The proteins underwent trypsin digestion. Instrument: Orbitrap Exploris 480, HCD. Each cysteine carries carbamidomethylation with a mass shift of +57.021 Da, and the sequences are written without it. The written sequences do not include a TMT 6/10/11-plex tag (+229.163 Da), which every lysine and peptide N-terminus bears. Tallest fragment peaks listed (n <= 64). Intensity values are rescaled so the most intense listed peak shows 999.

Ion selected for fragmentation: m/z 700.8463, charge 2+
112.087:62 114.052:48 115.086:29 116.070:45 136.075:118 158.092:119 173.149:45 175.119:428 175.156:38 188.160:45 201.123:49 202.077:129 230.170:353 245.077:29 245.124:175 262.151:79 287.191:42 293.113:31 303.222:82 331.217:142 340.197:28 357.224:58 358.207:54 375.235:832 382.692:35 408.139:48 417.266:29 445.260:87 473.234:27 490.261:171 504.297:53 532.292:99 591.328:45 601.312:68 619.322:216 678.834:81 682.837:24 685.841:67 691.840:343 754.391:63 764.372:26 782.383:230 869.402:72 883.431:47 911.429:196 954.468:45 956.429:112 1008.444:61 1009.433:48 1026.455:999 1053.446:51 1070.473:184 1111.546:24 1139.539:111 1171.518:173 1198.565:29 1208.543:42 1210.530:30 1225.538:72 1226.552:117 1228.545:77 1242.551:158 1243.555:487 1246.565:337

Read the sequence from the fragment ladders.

Precursor m/z 700.8463, charge 2+, neutral mass 1399.678 Da.

For the y series, read from the C-terminus and start from water plus a proton (19.018):
y1 175.119: +156.101 = R
y2 262.151: +87.032 = S
y3 375.235: +113.084 = L/I
y4 490.261: +115.026 = D
y? 869.402: +379.141 = a stretch that the mass alone does not identify
y? 956.429: +87.027 = S
y? 1070.473: +114.044 = N
Delta (MH+ - last y): 330.21 = T with the terminal +229.16

b series, N-terminal residue first, counted from a proton (1.007):
b1 331.217: +330.210 = T with the terminal +229.16
b2 445.260: +114.043 = N
b3 532.292: +87.032 = S
b4 619.322: +87.030 = S
b5 782.383: +163.061 = Y
b6 911.429: +129.046 = E
b7 1026.455: +115.026 = D
b8 1139.539: +113.084 = L/I
The whole peptide (MH+ - H2O) lies 243.14 above the last b ion, matching a gap that may be R + S (this step gives no order)

The sequence assigned to this spectrum is TNSSYEDLSR, and its computed mass is 1399.678 Da. The steps do not tell L from I, so the letters chosen there are not shown by the ladders.

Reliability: 99%
Fragment assignments: 112.087: Imm-R-17; 136.075: Imm-Y; 158.092: y1-17; 175.119: y1; 201.123: internal LS; 230.170: cleaved tag; 245.077: internal ED; 245.124: y2-17; 262.151: y2; 293.113: internal YE; 303.222: a1; 331.217: b1; 357.224: y3-18; 358.207: y3-17; 375.235: y3; 408.139: internal YED; 417.266: a2; 445.260: b2; 473.234: y4-17; 490.261: y4; 504.297: a3; 532.292: b3; 591.328: a4; 601.312: b4-18; 619.322: b4; 691.840: precursor-18(2+); 754.391: a5; 764.372: b5-18; 782.383: b5; 869.402: y7; 883.431: a6; 911.429: b6; 956.429: y8; 1008.444: b7-18; 1009.433: b7-17; 1026.455: b7; 1053.446: y9-17; 1070.473: y9; 1111.546: a8; 1139.539: b8